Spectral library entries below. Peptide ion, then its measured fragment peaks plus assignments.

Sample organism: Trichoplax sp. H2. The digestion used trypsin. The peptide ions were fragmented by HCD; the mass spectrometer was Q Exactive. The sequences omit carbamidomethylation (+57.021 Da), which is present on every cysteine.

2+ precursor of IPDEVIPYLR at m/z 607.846
84.045 12 imm. E-H2O
84.082 21
86.097 100 imm. L/I
96.759 16
102.056 7 imm. E
120.081 40
129.102 20
130.086 12
136.076 81 imm. Y
147.113 25
169.098 12
173.129 31
175.072 5
175.119 27 y1
177.102 6
183.113 29
186.124 29
193.097 6
199.181 6
201.124 40
211.108 5
213.087 17
214.119 20
249.159 7
260.195 6
342.130 6 internal-PDE
368.161 6
441.197 17 internal-PDEV
548.321 32 y4
551.300 8 y9++
554.285 6 b5
632.335 6
637.352 5
661.401 16 y5
733.380 16
784.422 12
888.479 6
889.504 8 y7
986.475 13
1004.540 15 y8
Match probability: 90%